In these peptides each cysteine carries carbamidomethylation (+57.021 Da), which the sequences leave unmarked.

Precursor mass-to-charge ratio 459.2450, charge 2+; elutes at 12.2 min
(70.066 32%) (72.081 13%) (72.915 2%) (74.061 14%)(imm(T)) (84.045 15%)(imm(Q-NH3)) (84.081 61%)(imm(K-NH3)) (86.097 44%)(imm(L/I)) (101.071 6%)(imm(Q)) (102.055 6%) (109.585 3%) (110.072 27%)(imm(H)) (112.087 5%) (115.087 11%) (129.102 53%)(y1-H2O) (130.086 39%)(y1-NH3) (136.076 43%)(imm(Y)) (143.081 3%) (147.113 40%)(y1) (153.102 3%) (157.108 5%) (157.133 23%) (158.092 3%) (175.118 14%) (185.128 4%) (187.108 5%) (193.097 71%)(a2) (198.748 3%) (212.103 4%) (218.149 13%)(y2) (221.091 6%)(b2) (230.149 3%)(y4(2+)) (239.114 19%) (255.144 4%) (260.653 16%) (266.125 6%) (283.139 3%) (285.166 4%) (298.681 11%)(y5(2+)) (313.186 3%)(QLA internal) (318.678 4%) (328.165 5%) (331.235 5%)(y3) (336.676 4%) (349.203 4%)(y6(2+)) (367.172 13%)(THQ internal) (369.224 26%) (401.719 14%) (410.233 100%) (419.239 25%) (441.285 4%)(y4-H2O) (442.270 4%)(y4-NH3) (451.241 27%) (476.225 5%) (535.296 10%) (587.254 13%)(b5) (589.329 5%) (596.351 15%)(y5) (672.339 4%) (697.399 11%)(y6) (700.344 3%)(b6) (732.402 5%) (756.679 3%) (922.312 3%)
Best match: GYTHQLAK
Confidence: 99%
Lower-ranked matches: -
Modifications: none
Elemental formula: C41H64N12O12
Theoretical neutral mass: 916.4767 Da
Bond coverage: 6 of 7
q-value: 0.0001
Order not fixed by the main ion series: G1-Y2

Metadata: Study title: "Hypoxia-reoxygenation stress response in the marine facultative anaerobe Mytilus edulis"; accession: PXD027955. Organism of origin: Mytilus edulis. Enzymatic digestion was performed using trypsin. Recorded on Q Exactive.